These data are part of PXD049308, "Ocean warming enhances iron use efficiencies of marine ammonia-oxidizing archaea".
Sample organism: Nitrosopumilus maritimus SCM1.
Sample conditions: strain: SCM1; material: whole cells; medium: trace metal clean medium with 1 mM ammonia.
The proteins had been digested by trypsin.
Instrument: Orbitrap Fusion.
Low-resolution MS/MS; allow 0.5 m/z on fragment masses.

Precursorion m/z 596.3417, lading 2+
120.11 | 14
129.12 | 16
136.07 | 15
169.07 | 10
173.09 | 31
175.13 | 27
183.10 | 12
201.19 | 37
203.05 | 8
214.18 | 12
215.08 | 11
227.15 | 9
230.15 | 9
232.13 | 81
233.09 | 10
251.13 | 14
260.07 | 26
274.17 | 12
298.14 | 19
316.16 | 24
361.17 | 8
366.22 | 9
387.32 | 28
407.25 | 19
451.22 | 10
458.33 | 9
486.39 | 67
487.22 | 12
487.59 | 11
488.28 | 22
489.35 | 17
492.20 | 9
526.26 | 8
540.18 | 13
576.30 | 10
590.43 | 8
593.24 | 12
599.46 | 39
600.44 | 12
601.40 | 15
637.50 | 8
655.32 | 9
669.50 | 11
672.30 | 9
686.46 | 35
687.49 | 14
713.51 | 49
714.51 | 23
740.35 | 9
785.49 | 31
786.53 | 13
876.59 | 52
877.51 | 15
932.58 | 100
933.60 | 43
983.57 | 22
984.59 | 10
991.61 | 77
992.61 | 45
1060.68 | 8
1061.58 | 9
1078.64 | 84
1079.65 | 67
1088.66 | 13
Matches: {"ISDYNIVIVR": "99%"}
Modifications: none | Calculated monoisotopic mass: 1190.6659 Da | Precursor error: +2.5 ppm | Explained intensity: 53% | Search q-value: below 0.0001 | Organism: Nitrosopumilus maritimus | Precursor neutral mass: 1190.669 Da
Marked peaks: 136.07: imm Y, 173.09: a2, 175.13: y1, 183.10: b2-H2O, 201.19: b2, 274.17: y2, 298.14: b3-H2O, 316.16: b3, 387.32: y3, 451.22: a4, 486.39: y4, 487.22: y4 isotope, 576.30: b5-NH3, 593.24: b5, 599.46: y5, 600.44: y5 isotope, 713.51: y6, 714.51: y6 isotope, 876.59: y7, 877.51: y7 isotope, 991.61: y8, 992.61: y8 isotope, 1061.58: y9-NH3, 1078.64: y9, 1079.65: y9 isotope